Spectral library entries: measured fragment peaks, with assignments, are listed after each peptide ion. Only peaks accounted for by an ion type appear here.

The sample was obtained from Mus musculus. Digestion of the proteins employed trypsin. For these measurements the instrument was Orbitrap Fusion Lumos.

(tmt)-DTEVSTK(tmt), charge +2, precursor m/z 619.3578
[230.170,1.00] whole tag, [345.198,0.32] b1+,
[376.276,0.38] y1+, [418.250,0.07] a2+,
[446.245,0.11] b2+, [477.324,0.15] y2+,
[547.293,0.17] a3+, [557.279,0.04] b3-H2O+,
[564.356,0.34] y3+, [575.288,0.55] b3+,
[610.351,0.09] prec-H2O++, [646.363,0.05] a4+,
[663.424,0.23] y4+, [674.356,0.27] b4+,
[733.393,0.05] a5+, [761.388,0.20] b5+,
[792.462,0.06] y5+, [834.441,0.04] a6+,
[844.423,0.04] b6-H2O+, [862.434,0.08] b6+,
[893.515,0.19] y6+
Estimated confidence: secure

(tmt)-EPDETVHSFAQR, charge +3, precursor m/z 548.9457
[158.093,0.08] y1-NH3+, [175.119,0.52] y1+,
[213.087,0.08] internal-PD, [225.098,0.13] internal-HS,
[230.171,0.70] whole tag, [235.108,0.06] internal-SF,
[286.151,0.16] y2-NH3+, [331.219,0.19] a1+,
[359.214,0.58] b1+, [364.186,0.21] y6-H2O++,
[373.191,0.22] y6++, [374.216,0.11] y3+,
[519.260,0.06] b7++, [521.284,0.38] y4+,
[571.294,0.67] b3+, [591.293,0.05] y5-NH3+,
[608.316,1.00] y5+, [672.342,0.12] a4+,
[700.336,0.59] b4+, [727.365,0.10] y6-H2O+,
[745.375,0.58] y6+, [773.388,0.16] a5+,
[783.373,0.31] b5-H2O+, [801.384,0.57] b5+,
[844.442,0.08] y7+, [872.457,0.12] a6+,
[900.451,0.21] b6+
Estimated confidence: secure